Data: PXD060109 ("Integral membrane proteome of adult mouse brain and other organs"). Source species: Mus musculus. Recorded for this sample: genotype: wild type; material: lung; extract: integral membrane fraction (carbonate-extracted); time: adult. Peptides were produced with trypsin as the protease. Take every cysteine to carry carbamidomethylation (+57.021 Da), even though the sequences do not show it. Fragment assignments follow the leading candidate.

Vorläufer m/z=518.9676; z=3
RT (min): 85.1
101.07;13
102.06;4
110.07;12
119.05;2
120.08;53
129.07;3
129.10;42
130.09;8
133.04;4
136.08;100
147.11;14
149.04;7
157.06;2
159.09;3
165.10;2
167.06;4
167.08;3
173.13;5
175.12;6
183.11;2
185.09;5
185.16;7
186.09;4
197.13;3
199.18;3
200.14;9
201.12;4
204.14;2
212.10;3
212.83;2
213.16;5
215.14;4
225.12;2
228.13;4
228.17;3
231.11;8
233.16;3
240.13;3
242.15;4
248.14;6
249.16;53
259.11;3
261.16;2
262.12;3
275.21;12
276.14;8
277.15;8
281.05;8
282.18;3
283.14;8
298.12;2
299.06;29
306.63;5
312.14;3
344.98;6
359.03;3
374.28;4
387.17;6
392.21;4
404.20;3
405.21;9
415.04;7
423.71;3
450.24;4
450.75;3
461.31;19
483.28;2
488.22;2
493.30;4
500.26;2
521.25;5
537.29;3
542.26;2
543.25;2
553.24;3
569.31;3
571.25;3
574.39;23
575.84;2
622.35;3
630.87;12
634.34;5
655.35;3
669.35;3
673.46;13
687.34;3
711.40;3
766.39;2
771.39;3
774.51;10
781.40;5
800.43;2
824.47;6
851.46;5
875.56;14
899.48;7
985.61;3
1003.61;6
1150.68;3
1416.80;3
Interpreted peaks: 147.11 -> y1 +K | 275.21 -> y2 +K | 374.28 -> y3 +V | 461.31 -> y4 +S | 574.39 -> y5 +I | 673.46 -> y6 +V | 774.51 -> y7 +T | 875.56 -> y8 +T | 1003.61 -> y9 +Q | 1150.68 -> y10 +F | 575.84 -> y10++ | 277.15 -> b2 +YI | 405.21 -> b3 +Q | 129.10 -> y1-H2O | 130.09 -> y1-NH3 | 985.61 -> y9-H2O | 493.30 -> y9-H2O++ | 630.87 -> y11-H2O++ | 249.16 -> a2 | 173.13 -> int(TV-CO) | 183.11 -> int(TV-H2O) | 185.16 -> int(VI-CO) | 201.12 -> int(TV) | 213.16 -> int(VI) | 228.17 -> int(VK) | 242.15 -> int(IQ) | 248.14 -> int(QF-CO) | 276.14 -> int(QF) | 404.20 -> int(QFQ) | 101.07 -> Q immonium | 120.08 -> F immonium | 136.08 -> Y immonium
Best hit: YIQFQTTVISVKK
Posterior probability: 0.99
Modified residues: none
Elemental formula: C73H119N17O20
Calculated monoisotopic mass: 1553.8817 Da
Share of listed intensity explained: 62%
Cleavages seen: 11 of 12
Source protein: Dimethylaniline monooxygenase [N-oxide-forming] 2 (Fmo2, Q8K2I3)
Position in protein: 103-115
Taxon: Mus musculus
Precursor neutral mass: 1553.881 Da